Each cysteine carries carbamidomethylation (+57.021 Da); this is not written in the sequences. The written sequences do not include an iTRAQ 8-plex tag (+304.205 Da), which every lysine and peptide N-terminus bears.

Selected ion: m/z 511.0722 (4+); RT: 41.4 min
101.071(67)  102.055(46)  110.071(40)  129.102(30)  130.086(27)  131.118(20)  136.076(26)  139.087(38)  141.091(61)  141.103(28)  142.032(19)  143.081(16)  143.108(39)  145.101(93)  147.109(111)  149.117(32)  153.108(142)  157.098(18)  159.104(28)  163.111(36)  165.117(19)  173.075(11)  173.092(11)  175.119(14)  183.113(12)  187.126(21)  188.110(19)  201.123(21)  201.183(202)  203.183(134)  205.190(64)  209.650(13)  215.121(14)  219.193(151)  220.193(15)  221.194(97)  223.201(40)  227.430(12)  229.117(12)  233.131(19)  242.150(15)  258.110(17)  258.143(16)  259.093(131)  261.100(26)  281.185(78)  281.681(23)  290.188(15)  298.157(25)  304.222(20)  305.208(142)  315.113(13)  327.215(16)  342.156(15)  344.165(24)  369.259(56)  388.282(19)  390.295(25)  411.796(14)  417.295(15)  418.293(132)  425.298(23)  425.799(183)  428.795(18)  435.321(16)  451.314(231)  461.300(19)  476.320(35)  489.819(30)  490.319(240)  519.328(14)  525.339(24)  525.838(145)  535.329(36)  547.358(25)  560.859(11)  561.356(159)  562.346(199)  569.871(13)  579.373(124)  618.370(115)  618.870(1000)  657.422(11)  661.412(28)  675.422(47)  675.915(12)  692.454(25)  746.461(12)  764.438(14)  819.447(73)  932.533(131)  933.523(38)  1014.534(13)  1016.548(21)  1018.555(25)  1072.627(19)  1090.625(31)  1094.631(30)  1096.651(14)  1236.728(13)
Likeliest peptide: IKEAADIIQK
How sure: very strong
Chemical formula: C71[13C]21H161N22[15N]3O25
Calculated mass: 2040.2711 Da
Share of listed intensity explained: 48%
Backbone bonds with an ion: 9 of 9
Protein match: Exocyst complex component 5 (EXOC5, A0A452FIZ8)
Protein's organism: Capra hircus
Measured neutral mass: 2040.260 Da
Residues whose order the peaks leave open: none
Fragment ions:
ion	m/z
y_1	451.314
y_2	579.373
y_2(2+)	290.188
y_3	692.454
b_1	418.293
b_2(2+)	425.799
b_3(2+)	490.319
b_4(2+)	525.838
b_5(2+)	561.356
b_6	1236.728
b_6(2+)	618.870
y_2-NH3	562.346
a_1	390.295
internal AA	143.081
internal DI-CO	201.123
internal DI	229.117
imm(Q)	101.071
imm(E)	102.055
whole tag	305.208

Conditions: Sample organism: Capra hircus. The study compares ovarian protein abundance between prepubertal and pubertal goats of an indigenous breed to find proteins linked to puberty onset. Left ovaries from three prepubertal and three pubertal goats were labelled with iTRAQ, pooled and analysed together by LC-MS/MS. The sample: strain: Anhui white goat; material: ovary; itraq mix: prepubertal and pubertal ovaries. Proteins were cut into peptides with trypsin. Acquired on Q Exactive HF.